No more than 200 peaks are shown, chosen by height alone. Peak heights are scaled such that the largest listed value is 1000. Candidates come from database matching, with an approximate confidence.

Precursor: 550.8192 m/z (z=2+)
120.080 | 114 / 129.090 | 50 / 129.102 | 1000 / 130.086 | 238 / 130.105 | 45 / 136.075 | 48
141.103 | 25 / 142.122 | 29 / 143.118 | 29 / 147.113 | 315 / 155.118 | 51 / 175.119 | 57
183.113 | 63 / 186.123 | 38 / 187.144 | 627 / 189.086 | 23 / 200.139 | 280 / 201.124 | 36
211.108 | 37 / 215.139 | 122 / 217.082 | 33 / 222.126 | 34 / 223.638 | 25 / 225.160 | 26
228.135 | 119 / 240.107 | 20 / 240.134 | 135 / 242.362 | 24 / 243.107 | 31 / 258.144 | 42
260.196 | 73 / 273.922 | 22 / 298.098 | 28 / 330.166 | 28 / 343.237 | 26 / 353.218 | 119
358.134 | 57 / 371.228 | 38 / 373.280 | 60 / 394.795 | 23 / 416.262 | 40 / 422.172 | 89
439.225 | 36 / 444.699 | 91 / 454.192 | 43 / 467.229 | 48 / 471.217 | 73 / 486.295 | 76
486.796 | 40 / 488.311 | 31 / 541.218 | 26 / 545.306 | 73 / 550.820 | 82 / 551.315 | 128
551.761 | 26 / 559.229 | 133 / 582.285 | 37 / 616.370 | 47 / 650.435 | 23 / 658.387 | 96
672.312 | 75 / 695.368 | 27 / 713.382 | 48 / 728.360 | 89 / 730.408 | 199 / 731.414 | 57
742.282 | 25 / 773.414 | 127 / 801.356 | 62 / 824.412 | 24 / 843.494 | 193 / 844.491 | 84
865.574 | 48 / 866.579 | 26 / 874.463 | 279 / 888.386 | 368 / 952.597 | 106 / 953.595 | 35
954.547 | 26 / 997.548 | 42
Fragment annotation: 147.113 -> y1 +K; 260.196 -> y2 +L; 373.280 -> y3 +L; 488.311 -> y4 +D; 616.370 -> y5 +Q; 730.408 -> y6 +N; 843.494 -> y7 +L; 486.295 -> y8 2+ +K; 258.144 -> b2 +(+42.01)-SK; 371.228 -> b3 +L; 728.360 -> b6 +NQD; 129.102 -> y1-H2O; 130.086 -> y1-NH3; 713.382 -> y6-NH3; 954.547 -> y8-NH3; 240.134 -> b2-H2O; 353.218 -> b3-H2O; 824.412 -> b7-NH3; 343.237 -> a3; 550.820 -> precursor 2+; 358.134 -> internal NQD; 471.217 -> internal LNQD; 130.105 -> y1-H2O M+1; 486.796 -> y8 2+ M+1; 731.414 -> y6 M+1; 844.491 -> y7 M+1
Peptide candidates:
- (+42.01)-SKLNQDLLK [very strong, 99%]
Mods: acetylation on the N-terminus
Elemental formula: C48H85N13O16
Monoisotopic mass: 1099.6237 Da
Matched intensity: 44%
Bond coverage: 8 of 8
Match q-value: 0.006
Stretches of unproven order: none

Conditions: The sample: organism: Plasmodium falciparum. Proteolysis: trypsin. Precursor fragmentation: HCD.